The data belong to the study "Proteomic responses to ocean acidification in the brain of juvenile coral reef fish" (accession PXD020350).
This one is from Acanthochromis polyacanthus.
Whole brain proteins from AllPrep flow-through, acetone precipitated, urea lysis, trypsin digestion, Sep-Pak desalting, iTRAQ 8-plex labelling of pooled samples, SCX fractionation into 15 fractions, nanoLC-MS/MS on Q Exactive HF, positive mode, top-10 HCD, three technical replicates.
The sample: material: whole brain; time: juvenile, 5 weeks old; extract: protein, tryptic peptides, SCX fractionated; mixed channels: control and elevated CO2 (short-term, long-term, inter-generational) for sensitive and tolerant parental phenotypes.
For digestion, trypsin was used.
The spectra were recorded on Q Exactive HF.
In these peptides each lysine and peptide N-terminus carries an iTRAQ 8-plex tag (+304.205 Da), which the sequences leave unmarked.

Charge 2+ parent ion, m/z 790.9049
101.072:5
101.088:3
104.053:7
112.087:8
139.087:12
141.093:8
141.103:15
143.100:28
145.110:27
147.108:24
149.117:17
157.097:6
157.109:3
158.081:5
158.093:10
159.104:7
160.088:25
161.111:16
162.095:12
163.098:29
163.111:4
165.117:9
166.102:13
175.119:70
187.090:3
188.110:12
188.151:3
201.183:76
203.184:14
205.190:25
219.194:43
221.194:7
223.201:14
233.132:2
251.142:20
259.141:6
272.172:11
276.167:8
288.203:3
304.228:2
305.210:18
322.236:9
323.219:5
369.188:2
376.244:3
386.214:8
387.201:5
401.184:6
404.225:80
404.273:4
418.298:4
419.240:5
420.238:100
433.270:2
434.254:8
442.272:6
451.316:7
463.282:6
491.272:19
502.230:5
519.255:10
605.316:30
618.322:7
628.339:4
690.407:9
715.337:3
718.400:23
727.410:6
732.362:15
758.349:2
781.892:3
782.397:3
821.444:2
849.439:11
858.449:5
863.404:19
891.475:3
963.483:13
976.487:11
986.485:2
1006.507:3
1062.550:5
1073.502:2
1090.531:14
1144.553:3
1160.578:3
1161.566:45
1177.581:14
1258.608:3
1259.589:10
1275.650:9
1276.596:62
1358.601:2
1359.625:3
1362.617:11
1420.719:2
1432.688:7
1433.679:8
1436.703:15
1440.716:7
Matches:
#1 DANLMNVDQTR (99%)
Calculated mass: 1579.7931 Da
Cleavages seen: 10 of 10
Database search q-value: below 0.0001
Observed mass: 1579.795 Da
Residues whose order the peaks leave open: none
Ion assignments: 101.072: imm. Q | 104.053: imm. M | 112.087: imm. R-17 | 157.109: y1-18 | 158.093: y1-17 | 175.119: y1 | 259.141: y2-17 | 276.167: y2 | 305.210: cleaved tag | 386.214: y3-18 | 387.201: y3-17 | 404.225: y3 | 420.238: b1 | 463.282: a2 | 491.272: b2 | 502.230: y4-17 | 519.255: y4 | 605.316: b3 | 618.322: y5 | 690.407: a4 | 715.337: y6-17 | 718.400: b4 | 732.362: y6 | 781.892: parent-18^2+ | 782.397: parent-17^2+ | 821.444: a5 | 849.439: b5 | 863.404: y7 | 963.483: b6 | 976.487: y8 | 1062.550: b7 | 1073.502: y9-17 | 1090.531: y9 | 1144.553: y10-17 | 1161.566: y10 | 1177.581: b8